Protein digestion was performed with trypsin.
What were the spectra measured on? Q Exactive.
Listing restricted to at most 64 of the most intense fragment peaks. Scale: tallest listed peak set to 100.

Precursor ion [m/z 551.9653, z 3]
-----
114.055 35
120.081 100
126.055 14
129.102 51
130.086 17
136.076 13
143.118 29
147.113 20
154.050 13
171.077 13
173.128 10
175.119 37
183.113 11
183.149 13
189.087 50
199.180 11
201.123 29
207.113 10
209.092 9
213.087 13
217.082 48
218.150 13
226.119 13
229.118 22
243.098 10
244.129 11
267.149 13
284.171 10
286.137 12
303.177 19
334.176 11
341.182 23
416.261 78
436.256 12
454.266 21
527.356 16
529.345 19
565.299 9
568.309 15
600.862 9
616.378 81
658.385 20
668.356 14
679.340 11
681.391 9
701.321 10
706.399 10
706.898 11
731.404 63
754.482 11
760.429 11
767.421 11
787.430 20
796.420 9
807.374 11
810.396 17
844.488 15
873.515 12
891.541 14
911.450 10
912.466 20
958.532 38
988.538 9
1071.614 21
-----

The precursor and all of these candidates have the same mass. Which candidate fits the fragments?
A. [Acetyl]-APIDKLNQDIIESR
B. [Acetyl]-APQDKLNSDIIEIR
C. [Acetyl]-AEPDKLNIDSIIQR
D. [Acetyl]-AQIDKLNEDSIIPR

Best fit: C

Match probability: 99%
Peaks accounted for:
- 616.378: y5
- 416.261: y3
- 731.404: y6
- 958.532: y8
- 175.119: y1
- 114.055: b1
- 341.182: int PDK
- 454.266: int PDKL
- 1071.614: y9
- 303.177: y2
- 529.345: y4
- 810.396: b7
- 844.488: y7
- 568.309: int PDKLN
- 706.898: y12 2+ iso1
- 706.399: y12 2+
- 243.098: b2
- 681.391: int PDKLNI